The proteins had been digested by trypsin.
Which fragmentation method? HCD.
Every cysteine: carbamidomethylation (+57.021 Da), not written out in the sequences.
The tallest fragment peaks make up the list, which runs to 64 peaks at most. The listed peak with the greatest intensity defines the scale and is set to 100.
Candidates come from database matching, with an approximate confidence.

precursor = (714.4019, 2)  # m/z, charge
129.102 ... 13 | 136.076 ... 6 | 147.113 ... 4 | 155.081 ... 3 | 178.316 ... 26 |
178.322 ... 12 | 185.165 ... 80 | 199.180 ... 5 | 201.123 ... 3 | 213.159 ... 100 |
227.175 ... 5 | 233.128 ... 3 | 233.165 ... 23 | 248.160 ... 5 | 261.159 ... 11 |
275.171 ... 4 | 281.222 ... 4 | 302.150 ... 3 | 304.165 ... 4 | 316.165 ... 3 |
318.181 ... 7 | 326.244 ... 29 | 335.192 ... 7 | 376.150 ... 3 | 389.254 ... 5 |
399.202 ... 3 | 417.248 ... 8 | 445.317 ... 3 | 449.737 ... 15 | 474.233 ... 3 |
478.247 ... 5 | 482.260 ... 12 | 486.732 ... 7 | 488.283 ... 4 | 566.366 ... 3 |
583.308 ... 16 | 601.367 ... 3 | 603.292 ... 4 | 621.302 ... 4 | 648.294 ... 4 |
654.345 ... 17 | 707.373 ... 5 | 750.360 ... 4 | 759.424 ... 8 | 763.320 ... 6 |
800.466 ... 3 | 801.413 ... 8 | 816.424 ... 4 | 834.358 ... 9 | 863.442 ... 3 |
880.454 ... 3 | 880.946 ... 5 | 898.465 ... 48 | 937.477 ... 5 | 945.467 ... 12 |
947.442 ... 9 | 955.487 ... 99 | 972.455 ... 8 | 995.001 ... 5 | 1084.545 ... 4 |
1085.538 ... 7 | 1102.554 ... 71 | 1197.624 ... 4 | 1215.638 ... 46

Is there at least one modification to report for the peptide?
No modification to report.

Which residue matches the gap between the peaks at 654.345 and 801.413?
The gap amounts to 147.068; the matching residue is phenylalanine (F) at residue mass 147.068.

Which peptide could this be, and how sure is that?
VILFGPFATFSTK
Posterior probability: 98%

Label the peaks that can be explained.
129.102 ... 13 y(1)-H2O | 136.076 ... 6 n/a | 147.113 ... 4 y(1) | 155.081 ... 3 internal GP | 178.316 ... 26 n/a |
178.322 ... 12 n/a | 185.165 ... 80 a(2) | 199.180 ... 5 internal IL-CO | 201.123 ... 3 n/a | 213.159 ... 100 b(2) |
227.175 ... 5 internal IL | 233.128 ... 3 n/a | 233.165 ... 23 internal LF-CO | 248.160 ... 5 y(2) | 261.159 ... 11 internal LF |
275.171 ... 4 n/a | 281.222 ... 4 n/a | 302.150 ... 3 internal FGP | 304.165 ... 4 n/a | 316.165 ... 3 internal PFA |
318.181 ... 7 internal LFG | 326.244 ... 29 b(3) | 335.192 ... 7 y(3) | 376.150 ... 3 n/a | 389.254 ... 5 n/a |
399.202 ... 3 n/a | 417.248 ... 8 n/a | 445.317 ... 3 n/a | 449.737 ... 15 y(8)^2 | 474.233 ... 3 n/a |
478.247 ... 5 y(9)^2 | 482.260 ... 12 y(4) | 486.732 ... 7 n/a | 488.283 ... 4 n/a | 566.366 ... 3 n/a |
583.308 ... 16 y(5) | 601.367 ... 3 n/a | 603.292 ... 4 n/a | 621.302 ... 4 n/a | 648.294 ... 4 n/a |
654.345 ... 17 y(6) | 707.373 ... 5 n/a | 750.360 ... 4 n/a | 759.424 ... 8 n/a | 763.320 ... 6 n/a |
800.466 ... 3 n/a | 801.413 ... 8 y(7) | 816.424 ... 4 n/a | 834.358 ... 9 n/a | 863.442 ... 3 n/a |
880.454 ... 3 y(8)-H2O | 880.946 ... 5 n/a | 898.465 ... 48 y(8) | 937.477 ... 5 y(9)-H2O | 945.467 ... 12 n/a |
947.442 ... 9 n/a | 955.487 ... 99 y(9) | 972.455 ... 8 n/a | 995.001 ... 5 n/a | 1084.545 ... 4 y(10)-H2O |
1085.538 ... 7 y(10)-NH3 | 1102.554 ... 71 y(10) | 1197.624 ... 4 y(11)-H2O | 1215.638 ... 46 y(11)

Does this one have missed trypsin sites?
No.